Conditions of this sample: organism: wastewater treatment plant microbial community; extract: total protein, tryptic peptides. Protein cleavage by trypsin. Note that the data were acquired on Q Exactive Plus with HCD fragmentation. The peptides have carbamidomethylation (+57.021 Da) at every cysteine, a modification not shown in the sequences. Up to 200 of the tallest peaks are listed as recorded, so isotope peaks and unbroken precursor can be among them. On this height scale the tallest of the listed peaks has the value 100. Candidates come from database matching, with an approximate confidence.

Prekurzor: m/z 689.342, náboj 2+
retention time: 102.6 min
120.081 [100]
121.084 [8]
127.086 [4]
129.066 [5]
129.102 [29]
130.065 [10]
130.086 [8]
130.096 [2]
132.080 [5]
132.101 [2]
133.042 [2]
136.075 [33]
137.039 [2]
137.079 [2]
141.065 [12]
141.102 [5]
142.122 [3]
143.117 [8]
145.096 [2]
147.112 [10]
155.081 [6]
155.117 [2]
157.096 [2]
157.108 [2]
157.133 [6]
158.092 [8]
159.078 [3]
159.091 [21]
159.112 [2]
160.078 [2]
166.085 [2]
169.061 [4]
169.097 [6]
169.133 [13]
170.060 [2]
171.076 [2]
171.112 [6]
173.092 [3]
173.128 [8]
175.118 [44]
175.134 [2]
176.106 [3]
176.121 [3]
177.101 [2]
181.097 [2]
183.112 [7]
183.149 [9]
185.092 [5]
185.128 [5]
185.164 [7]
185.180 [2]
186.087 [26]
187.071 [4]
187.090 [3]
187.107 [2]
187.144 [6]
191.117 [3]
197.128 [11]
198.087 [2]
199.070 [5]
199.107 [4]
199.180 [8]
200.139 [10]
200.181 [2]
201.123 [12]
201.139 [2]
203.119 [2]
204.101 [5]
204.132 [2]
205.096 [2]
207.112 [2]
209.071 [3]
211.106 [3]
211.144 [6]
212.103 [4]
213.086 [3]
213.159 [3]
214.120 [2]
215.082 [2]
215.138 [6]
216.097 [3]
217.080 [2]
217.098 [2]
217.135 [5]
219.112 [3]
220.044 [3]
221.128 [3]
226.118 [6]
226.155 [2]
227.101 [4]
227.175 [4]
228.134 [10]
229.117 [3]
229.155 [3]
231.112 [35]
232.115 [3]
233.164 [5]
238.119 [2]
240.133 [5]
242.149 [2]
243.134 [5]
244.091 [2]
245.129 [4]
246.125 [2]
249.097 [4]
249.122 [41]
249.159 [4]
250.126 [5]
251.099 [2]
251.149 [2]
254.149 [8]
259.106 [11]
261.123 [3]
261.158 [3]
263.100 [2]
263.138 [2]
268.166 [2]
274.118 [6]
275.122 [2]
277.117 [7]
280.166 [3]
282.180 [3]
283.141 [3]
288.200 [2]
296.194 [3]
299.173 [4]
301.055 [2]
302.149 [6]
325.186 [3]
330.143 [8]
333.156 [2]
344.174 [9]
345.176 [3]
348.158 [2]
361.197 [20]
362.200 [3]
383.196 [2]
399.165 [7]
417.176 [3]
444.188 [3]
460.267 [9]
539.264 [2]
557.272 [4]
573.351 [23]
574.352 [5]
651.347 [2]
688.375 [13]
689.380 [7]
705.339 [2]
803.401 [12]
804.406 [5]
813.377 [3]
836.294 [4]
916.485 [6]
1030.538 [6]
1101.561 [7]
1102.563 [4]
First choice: EFANLDDLVWR (0.99)
Molecular formula: C63H92N16O19; Calculated monoisotopic mass: 1376.6725 Da; Bonds covered: 8 of 10; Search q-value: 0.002; Protein: Superoxide dismutase (BN381_90101, R4Z5N3); Position in protein: 80-90
Marked peaks: 120.081 is immonium F, 121.084 is immonium F iso1, 157.108 is y1-H2O, 158.092 is y1-NH3, 159.091 is immonium W, 175.118 is y1, 176.121 is y1 iso1, 249.122 is a2, 250.126 is a2 iso1, 259.106 is b2-H2O, 277.117 is b2, 299.173 is int ANL, 330.143 is b3-H2O, 333.156 is int FAN, 344.174 is y2-NH3, 345.176 is y2-NH3 iso1, 348.158 is b3, 361.197 is y2, 362.200 is y2 iso1, 444.188 is b4-H2O, 460.267 is y3, 557.272 is b5-H2O, 573.351 is y4, 574.352 is y4 iso1, 803.401 is y6, 804.406 is y6 iso1, 916.485 is y7, 1030.538 is y8, 1101.561 is y9, 1102.563 is y9 iso1